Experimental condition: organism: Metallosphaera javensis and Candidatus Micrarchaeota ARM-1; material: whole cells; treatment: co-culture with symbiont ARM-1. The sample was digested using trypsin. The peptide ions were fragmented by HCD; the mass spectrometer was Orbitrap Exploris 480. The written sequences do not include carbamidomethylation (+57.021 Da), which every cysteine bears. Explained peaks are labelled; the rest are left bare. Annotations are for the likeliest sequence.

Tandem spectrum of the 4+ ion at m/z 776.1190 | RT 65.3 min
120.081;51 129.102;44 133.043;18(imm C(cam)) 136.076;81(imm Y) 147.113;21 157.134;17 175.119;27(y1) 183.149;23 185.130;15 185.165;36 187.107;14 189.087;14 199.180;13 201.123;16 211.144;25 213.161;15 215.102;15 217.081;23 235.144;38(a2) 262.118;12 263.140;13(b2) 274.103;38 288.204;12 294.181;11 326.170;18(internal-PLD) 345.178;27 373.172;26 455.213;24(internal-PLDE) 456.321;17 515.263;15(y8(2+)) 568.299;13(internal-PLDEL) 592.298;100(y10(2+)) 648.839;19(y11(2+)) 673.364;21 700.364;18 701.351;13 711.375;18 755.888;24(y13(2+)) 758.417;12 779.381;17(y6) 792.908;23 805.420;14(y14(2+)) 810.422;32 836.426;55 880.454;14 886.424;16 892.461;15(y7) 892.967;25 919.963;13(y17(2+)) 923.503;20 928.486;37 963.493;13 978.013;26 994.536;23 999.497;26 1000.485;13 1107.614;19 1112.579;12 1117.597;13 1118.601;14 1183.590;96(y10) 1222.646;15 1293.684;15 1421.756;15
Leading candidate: VYPLDELSACDGGDVDVIPGHIEDTMKR
Certainty: 90%
Other possibilities: n/a
Modified residues: only the fixed ones
Formula: C132H209N35O47S2
Monoisotopic mass: 3100.4482 Da
Precursor error: -0.4 ppm
Share of listed intensity explained: 35%
Cleavages seen: 10 of 27
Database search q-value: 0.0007
Precursor neutral mass: 3100.447 Da